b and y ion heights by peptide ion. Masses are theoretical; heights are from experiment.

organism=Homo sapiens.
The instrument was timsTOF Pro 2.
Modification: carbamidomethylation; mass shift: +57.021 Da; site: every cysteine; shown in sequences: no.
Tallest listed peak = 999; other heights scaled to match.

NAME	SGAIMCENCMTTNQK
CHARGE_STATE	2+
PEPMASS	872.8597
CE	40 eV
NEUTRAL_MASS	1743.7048
Peak	mz	abundance	ion
1	749.296	999	b7
2	863.339	950	b8
3	591.310	919	y5
4	490.262	889	y4
5	329.182	882	b4
6	882.381	779	y7
7	389.214	741	y3
8	460.222	711	b5
9	996.424	668	y8
10	722.350	625	y6
11	216.098	533	b3
12	1285.497	441	y10
13	1416.537	411	y11
14	1255.457	374	b11
15	1125.466	270	y9

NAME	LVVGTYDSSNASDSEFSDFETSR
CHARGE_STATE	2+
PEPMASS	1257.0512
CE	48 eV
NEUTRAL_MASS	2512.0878
Peak	mz	abundance	ion
1	492.241	999	y4
2	841.369	811	y7
3	835.420	796	b8
4	639.310	691	y5
5	633.361	676	b6
6	1204.512	616	y10
7	988.437	556	y8
8	1194.564	255	b12

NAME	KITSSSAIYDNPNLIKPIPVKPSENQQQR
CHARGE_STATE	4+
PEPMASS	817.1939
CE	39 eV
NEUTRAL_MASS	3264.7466
Peak	mz	abundance	ion
1	493.736	999	y8^2
2	557.784	742	y9^2
3	760.913	539	y13^2
4	986.465	534	y8
5	1043.592	498	y18^2
6	533.774	441	b10^2
7	809.428	430	b15^2
8	881.502	421	y15^2
9	655.844	416	y11^2
10	824.960	416	y14^2
11	978.544	410	b18^2
12	604.330	408	b6
13	1076.604	397	b20^2
14	673.338	378	y5
15	1140.652	359	b21^2
16	752.886	348	b14^2
17	1277.637	320	b12
18	675.367	296	b7
19	303.178	287	y2
20	889.412	276	y7
21	1100.614	260	y19^2
22	1213.628	257	y10
23	802.380	252	y6
24	788.451	246	b8
25	712.386	244	y12^2
26	1114.560	238	y9
27	1391.680	233	b13
28	1066.542	219	b10
29	639.322	216	b12^2
30	431.236	211	y3
31	1180.584	148	b11
32	1239.659	137	y21^2
33	1310.681	131	y11
34	517.298	27	b5